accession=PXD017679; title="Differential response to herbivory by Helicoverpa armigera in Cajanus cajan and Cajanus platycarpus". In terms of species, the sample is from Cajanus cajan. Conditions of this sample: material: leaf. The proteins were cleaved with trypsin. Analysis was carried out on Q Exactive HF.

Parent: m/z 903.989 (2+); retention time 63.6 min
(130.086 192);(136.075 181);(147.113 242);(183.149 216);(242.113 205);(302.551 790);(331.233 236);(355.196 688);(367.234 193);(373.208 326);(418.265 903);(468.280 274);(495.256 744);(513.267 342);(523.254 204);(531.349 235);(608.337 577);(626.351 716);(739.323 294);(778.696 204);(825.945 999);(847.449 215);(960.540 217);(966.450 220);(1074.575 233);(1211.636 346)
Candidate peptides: {"GVPLTQHNLASSVENIK": "confident"}
Molecular formula: C78H131N23O26; Theoretical neutral mass: 1805.9636 Da; Protein match: Oxalate--CoA ligase (KK1_007489, A0A151U698); Species: Cajanus cajan
Fragment annotation:
130.09 → y_1-17
147.11 → y_1
367.23 → b_4
468.28 → b_5
825.95 → y_15(2+)
847.45 → b_8
1074.58 → y_10
1211.64 → y_11